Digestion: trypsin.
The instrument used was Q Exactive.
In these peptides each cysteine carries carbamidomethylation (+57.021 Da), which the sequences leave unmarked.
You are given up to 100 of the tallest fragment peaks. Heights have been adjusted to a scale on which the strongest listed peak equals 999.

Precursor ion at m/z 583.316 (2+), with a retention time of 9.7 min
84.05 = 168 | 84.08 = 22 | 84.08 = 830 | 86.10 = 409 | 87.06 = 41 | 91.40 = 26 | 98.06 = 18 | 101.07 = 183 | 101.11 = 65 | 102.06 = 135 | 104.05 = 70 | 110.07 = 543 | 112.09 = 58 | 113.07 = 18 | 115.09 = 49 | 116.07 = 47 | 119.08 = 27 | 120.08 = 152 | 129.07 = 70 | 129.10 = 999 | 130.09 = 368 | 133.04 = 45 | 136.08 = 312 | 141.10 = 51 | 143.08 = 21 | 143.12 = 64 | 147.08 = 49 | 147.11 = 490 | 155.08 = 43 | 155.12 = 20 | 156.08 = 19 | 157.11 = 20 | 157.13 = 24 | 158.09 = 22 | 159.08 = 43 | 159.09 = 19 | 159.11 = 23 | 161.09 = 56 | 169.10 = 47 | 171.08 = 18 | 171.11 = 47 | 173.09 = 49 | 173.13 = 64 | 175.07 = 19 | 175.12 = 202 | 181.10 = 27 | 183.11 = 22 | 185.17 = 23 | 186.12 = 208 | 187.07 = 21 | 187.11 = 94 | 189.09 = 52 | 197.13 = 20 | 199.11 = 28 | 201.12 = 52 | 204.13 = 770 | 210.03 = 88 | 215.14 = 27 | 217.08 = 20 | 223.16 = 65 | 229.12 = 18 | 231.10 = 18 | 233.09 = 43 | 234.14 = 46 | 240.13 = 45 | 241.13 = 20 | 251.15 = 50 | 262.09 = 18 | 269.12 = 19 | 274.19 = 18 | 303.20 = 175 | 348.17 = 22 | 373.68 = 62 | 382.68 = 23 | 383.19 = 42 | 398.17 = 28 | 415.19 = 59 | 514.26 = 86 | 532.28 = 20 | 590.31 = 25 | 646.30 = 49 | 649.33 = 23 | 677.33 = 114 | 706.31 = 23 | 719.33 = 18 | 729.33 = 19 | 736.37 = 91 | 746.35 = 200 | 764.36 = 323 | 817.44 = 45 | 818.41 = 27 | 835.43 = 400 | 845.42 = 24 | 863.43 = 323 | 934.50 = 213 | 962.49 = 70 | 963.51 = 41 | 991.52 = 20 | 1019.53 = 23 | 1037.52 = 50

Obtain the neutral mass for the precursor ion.
Evaluating 2 × (m/z − 1.00728) gives 1164.617 Da.

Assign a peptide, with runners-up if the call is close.
#1 REEVYSVVGK, 0.99

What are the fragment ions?
- immonium E-H2O, 84.05
- immonium K-NH3, 84.08
- immonium K, 101.11
- immonium E, 102.06
- immonium R-NH3, 112.09
- y1-H2O, 129.10
- y1-NH3, 130.09
- immonium Y, 136.08
- y1, 147.11
- y2-H2O, 186.12
- y2-NH3, 187.11
- y2, 204.13
- b2-NH3, 269.12
- y3, 303.20
- b6-H2O²⁺, 373.68
- b6²⁺, 382.68
- b3-NH3, 398.17
- b3, 415.19
- b4, 514.26
- a5, 649.33
- b5, 677.33
- a6, 736.37
- b6-H2O, 746.35
- b6, 764.36
- a7, 835.43
- b7-H2O, 845.42
- b7, 863.43
- a8, 934.50
- b8, 962.49
- y9-H2O, 991.52

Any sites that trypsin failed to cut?
Missed after R1; count 1.

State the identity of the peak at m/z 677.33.
m/z: 677.33 | Ion: b5 | Description: the first 5 residues (REEVY), charge 1+

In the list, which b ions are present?
b3, b4, b5, b6, b7 and b8.

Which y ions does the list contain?
y1, y2 and y3.